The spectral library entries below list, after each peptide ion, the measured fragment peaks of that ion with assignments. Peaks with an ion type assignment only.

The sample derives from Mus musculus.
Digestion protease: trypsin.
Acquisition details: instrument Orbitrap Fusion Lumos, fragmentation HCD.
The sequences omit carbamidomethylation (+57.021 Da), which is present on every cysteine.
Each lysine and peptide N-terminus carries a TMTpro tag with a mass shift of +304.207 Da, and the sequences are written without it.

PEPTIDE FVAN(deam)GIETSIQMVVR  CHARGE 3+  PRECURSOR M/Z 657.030
102.055 13 immonium E
120.081 13 immonium F
171.113 7 int VA
173.128 7 int SI-28
175.119 27 y1
201.123 11 int SI
215.139 8 int IE-28
243.134 9 int IE
244.093 9 int AN(deam)G
274.188 13 y2
286.140 10 int VAN(deam)
305.215 14 cleaved tag
359.174 13 int QMV
373.256 9 y3
452.283 49 b1
504.297 30 y4
551.352 55 b2
615.332 9 y5-17
622.389 55 b3
632.356 47 y5
737.415 14 b4
745.440 25 y6
766.443 15 a5
794.437 100 b5
832.471 47 y7
907.518 22 b6
933.519 51 y8
1036.563 9 b7
1044.553 16 y9-18
1062.563 43 y9
Probability: 99%

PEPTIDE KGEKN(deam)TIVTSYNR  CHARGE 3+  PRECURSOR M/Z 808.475
175.119 27 y1
305.215 18 cleaved tag
539.259 12 y4
640.304 13 y5
735.959 38 b5^2
750.928 17 y10^2
802.469 11 parent-18^3
953.507 100 y8
1068.533 12 y9
Probability: 99%

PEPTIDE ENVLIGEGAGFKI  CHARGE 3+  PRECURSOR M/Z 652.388
120.081 17 immonium F
244.093 12 int GEG
305.215 23 cleaved tag
548.299 21 b2
564.404 31 y2
619.375 13 a3
637.399 11 int GFK
647.369 82 b3
711.473 12 y3
732.462 6 a4
760.453 100 b4
768.494 28 y4
873.536 26 b5
896.555 10 y6
930.560 9 b6
1082.617 9 y8
Probability: 99%